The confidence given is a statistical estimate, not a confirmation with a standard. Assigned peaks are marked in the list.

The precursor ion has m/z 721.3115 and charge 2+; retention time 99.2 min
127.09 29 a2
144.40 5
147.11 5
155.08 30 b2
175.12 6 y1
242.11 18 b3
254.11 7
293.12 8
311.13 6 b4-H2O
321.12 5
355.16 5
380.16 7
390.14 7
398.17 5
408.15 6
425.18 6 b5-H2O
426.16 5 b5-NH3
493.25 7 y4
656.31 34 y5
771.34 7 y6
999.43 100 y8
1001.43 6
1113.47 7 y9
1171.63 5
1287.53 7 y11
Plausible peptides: {"GPSSNPMDYGFNR": "confident"}
Molecular formula: C61H88N18O21S; Calculated mass: 1440.6092 Da; Matched intensity: 79%

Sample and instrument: Sample conditions: organism: Thalassiosira pseudonana; strain: CCMP1335; material: whole cells; treatment: zinc added (no cobalt); time: log phase; medium: EDTA-buffered trace metal seawater medium. The protease here was trypsin. What were the spectra measured on? Q Exactive.